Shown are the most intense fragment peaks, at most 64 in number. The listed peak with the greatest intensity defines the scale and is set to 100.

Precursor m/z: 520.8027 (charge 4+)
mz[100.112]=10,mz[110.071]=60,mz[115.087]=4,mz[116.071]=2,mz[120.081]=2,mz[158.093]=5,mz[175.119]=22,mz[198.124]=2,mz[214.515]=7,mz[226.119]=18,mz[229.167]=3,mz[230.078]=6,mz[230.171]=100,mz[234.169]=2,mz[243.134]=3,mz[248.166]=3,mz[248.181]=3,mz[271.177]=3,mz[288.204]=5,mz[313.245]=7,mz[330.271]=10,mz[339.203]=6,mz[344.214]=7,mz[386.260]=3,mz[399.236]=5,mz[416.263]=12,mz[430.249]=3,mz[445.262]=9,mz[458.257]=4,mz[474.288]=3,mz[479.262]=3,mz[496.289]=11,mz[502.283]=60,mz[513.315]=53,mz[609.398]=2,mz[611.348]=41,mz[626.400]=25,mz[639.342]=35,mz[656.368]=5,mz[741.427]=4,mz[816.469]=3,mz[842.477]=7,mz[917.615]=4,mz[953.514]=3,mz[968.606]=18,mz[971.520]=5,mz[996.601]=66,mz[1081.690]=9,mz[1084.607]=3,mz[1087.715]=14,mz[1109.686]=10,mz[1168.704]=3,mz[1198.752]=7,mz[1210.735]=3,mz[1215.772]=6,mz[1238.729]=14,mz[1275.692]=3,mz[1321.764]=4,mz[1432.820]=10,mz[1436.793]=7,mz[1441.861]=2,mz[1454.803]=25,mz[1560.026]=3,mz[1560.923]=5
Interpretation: (+229.16)-NTGHK(+229.16)IETDLPQIR, 99%
Elemental formula: C85[13C]8H156N24[15N]2O27 | Mass error: -1.2 ppm | Cleavages seen: 13 of 13 | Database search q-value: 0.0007 | Protein's organism: Homo sapiens | Observed mass: 2079.182 Da | Residues whose order the peaks leave open: none
Peak identities:
mz[100.112]=10 <?>,mz[110.071]=60 <Imm-H>,mz[115.087]=4 <?>,mz[116.071]=2 <?>,mz[120.081]=2 <?>,mz[158.093]=5 <y1-NH3>,mz[175.119]=22 <y1>,mz[198.124]=2 <int. PQ-CO>,mz[214.515]=7 <?>,mz[226.119]=18 <int. PQ>,mz[229.167]=3 <?>,mz[230.078]=6 <?>,mz[230.171]=100 <whole tag>,mz[234.169]=2 <?>,mz[243.134]=3 <int. IE>,mz[248.166]=3 <?>,mz[248.181]=3 <?>,mz[271.177]=3 <y2-NH3>,mz[288.204]=5 <y2>,mz[313.245]=7 <?>,mz[330.271]=10 <?>,mz[339.203]=6 <int. LPQ>,mz[344.214]=7 <b1>,mz[386.260]=3 <?>,mz[399.236]=5 <y3-NH3>,mz[416.263]=12 <y3>,mz[430.249]=3 <?>,mz[445.262]=9 <b2>,mz[458.257]=4 <?>,mz[474.288]=3 <a3>,mz[479.262]=3 <?>,mz[496.289]=11 <y4-NH3>,mz[502.283]=60 <b3>,mz[513.315]=53 <y4>,mz[609.398]=2 <?>,mz[611.348]=41 <a4>,mz[626.400]=25 <y5>,mz[639.342]=35 <b4>,mz[656.368]=5 <?>,mz[741.427]=4 <y6>,mz[816.469]=3 <?>,mz[842.477]=7 <y7>,mz[917.615]=4 <?>,mz[953.514]=3 <y8-H2O>,mz[968.606]=18 <a5>,mz[971.520]=5 <y8>,mz[996.601]=66 <b5>,mz[1081.690]=9 <a6>,mz[1084.607]=3 <y9>,mz[1087.715]=14 <?>,mz[1109.686]=10 <b6>,mz[1168.704]=3 <?>,mz[1198.752]=7 <?>,mz[1210.735]=3 <a7>,mz[1215.772]=6 <?>,mz[1238.729]=14 <b7>,mz[1275.692]=3 <?>,mz[1321.764]=4 <b8-H2O>,mz[1432.820]=10 <?>,mz[1436.793]=7 <b9-H2O>,mz[1441.861]=2 <y10>,mz[1454.803]=25 <b9>,mz[1560.026]=3 <?>,mz[1560.923]=5 <y11-H2O>

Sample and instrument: The analysed material came from Homo sapiens. Sample details: strain: iPSC line with NKX2-1 GFP and SFTPC tdTomato reporters; material: iPSC-derived alveolar epithelial type 2 cells; genotype: doxycycline-inducible KRAS G12D in AAVS1; extract: whole proteome; tmt mix: doxycycline vs vehicle. The proteins were cleaved with trypsin. The experiment used Q Exactive HF-X as its mass spectrometer. Fragment peaks have been charge-reduced to 1+ wherever their charge could be determined.